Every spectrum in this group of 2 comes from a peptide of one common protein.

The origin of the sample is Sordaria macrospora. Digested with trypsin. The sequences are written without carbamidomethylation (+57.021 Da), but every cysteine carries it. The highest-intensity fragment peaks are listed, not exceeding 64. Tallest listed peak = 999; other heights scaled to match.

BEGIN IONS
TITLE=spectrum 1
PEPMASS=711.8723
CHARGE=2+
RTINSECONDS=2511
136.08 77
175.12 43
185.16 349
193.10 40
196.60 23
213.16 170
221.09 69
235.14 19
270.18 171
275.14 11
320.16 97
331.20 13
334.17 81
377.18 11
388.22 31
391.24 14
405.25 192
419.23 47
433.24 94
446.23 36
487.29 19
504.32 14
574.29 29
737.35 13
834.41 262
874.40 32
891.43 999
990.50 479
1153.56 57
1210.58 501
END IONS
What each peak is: 136.08 -> Imm-Y; 175.12 -> y1+; 185.16 -> a2+; 193.10 -> internal GY-CO; 213.16 -> b2+; 221.09 -> internal GY; 270.18 -> b3+; 320.16 -> internal GYV; 334.17 -> internal IGY; 377.18 -> internal GYVG; 405.25 -> a4+; 433.24 -> b4+; 574.29 -> y5+; 834.41 -> y7+; 874.40 -> y8-NH3+; 891.43 -> y8+; 990.50 -> y9+; 1153.56 -> y10+; 1210.58 -> y11+
Interpretation: VIGYVGPYQAAER (confidence 0.99)

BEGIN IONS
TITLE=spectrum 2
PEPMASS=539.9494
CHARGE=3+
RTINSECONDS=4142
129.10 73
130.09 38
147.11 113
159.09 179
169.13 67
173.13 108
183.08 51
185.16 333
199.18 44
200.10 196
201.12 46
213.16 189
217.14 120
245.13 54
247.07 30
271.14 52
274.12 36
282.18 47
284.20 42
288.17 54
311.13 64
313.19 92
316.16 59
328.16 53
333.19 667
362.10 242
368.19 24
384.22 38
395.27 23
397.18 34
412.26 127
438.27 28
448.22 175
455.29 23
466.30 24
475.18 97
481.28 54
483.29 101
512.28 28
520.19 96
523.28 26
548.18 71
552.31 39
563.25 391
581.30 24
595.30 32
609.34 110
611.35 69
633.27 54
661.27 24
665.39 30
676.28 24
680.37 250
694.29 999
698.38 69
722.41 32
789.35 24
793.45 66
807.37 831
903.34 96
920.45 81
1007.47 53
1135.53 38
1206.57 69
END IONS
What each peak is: 129.10 -> y1-H2O+; 130.09 -> y1-NH3+; 147.11 -> y1+; 159.09 -> Imm-W; 173.13 -> internal SI-CO; 185.16 -> a2+; 200.10 -> internal AQ; 201.12 -> internal SI; 213.16 -> b2+; 217.14 -> internal IM-CO; 245.13 -> internal IM; 247.07 -> internal MD; 271.14 -> internal AQA; 284.20 -> b3+; 313.19 -> internal LAQ; 316.16 -> y2-NH3+; 328.16 -> internal AQAG; 333.19 -> y2+; 362.10 -> internal MDD; 384.22 -> internal LAQA; 412.26 -> b4+; 448.22 -> y3+; 455.29 -> a5+; 475.18 -> internal IMDD; 483.29 -> b5+; 523.28 -> b6-NH3+; 548.18 -> internal MDDW; 563.25 -> y4+; 611.35 -> b7+; 676.28 -> y5-H2O+; 680.37 -> b8-H2O+; 694.29 -> y5+; 698.38 -> b8+; 789.35 -> y6-H2O+; 793.45 -> b9-H2O+; 807.37 -> y6+; 920.45 -> y7+; 1007.47 -> y8+; 1135.53 -> y10+; 1206.57 -> y11+
Interpretation: VLAQAGASIIMDDWK (confidence 0.99)

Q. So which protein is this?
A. Uncharacterized protein (SMACR_02584, A0A8S8ZY91).

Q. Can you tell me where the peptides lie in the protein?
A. VIGYVGPYQAAER (200-212), VLAQAGASIIMDDWK (218-232).

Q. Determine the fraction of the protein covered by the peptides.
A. 28/246 residues (11%).